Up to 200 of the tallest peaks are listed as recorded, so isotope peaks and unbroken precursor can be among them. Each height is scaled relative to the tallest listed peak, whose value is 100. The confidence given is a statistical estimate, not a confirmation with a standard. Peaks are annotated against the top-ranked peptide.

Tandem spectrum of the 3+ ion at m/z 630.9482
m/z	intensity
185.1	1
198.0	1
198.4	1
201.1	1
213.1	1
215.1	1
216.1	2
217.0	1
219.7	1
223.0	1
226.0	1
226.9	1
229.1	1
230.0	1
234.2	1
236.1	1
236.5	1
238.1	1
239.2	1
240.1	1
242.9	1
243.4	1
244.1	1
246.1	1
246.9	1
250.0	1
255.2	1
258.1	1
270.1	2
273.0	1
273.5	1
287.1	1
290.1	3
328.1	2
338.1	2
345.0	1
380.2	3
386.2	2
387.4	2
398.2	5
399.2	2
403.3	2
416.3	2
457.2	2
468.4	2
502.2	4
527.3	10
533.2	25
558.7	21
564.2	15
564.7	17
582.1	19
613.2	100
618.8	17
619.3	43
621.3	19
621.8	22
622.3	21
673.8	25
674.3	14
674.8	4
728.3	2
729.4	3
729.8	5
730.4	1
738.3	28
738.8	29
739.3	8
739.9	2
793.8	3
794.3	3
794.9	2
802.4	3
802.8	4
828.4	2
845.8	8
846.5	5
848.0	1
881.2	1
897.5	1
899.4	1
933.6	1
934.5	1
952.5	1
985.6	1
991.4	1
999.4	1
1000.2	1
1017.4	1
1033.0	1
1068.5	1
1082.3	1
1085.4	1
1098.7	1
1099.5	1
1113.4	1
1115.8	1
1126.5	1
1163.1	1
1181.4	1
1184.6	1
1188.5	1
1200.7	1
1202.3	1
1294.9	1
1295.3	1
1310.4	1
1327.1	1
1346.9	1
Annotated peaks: 558.7: y10^2+ | 674.3: y12^2+ +DD | 738.8: y13^2+ +E | 802.8: y14^2+ +Q | 845.8: y15^2+ +S | 564.7: y15^3+ | 416.3: b4 | 582.1: y16-H2O^3+ | 398.2: b4-H2O | 527.3: b5-H2O | 728.3: b13-H2O^2+
Best candidate: EASQEDDNNNVEKPSSK
Est. probability: 0.99
Calculated mass: 1889.8239 Da; Share of listed intensity explained: 24%; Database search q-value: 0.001; Species: Saccharomyces cerevisiae; Precursor neutral mass: 1889.823 Da; Residues the ladder does not order: E1-A2, N8-K17

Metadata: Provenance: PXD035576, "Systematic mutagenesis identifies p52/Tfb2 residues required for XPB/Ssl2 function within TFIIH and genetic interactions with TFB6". Biological source: Saccharomyces cerevisiae. Recorded for this sample: material: Rad3-protein A immunoprecipitate (TFIIH) from whole-cell extract; medium: CSM minus leucine; extract: IgG pull-down, TEV elution, trypsin digest. Cleavage enzyme: trypsin. Data were collected on Orbitrap Eclipse. MS2 resolution: low (0.5 m/z tolerance).